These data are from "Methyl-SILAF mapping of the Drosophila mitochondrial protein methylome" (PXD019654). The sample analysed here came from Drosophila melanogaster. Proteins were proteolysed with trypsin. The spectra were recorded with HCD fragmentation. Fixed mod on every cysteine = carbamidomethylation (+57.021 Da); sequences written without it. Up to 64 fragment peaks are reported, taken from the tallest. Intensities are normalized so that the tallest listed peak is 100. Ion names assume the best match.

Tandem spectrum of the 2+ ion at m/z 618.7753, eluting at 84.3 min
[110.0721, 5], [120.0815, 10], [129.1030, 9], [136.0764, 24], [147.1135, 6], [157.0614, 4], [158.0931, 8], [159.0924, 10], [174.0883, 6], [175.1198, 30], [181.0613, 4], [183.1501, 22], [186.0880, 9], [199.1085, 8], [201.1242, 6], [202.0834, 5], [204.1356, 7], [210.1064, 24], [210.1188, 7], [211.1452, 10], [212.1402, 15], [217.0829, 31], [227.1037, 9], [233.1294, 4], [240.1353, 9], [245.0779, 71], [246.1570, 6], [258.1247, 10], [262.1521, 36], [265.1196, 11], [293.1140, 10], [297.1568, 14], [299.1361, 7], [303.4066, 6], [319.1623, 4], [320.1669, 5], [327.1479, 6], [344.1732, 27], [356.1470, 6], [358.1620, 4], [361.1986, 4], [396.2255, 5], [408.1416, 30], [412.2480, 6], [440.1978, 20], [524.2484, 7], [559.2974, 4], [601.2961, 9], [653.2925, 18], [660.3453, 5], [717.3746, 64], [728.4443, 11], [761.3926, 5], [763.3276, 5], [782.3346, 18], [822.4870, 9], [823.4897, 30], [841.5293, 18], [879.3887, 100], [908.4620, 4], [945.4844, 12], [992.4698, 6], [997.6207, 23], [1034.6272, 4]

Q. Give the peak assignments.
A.
175.1198 → y1 +R
262.1521 → y2 +S
524.2484 → y4 +FD
653.2925 → y5 +E
327.1479 → y5++
782.3346 → y6 +E
879.3887 → y7 +P
440.1978 → y7++
992.4698 → y8 +L
245.0779 → b2 +DE
358.1620 → b3 +L
158.0931 → y1-NH3
217.0829 → a2
356.1470 → int PEE
120.0815 → imm. F

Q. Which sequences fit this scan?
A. DELPEEFDSR, near certain

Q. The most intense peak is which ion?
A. m/z 879.3887: y7, the last 7 residues (PEEFDSR), charge 1+.

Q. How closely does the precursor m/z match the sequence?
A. Against the calculated m/z of 618.7726, the error is +4.4 ppm.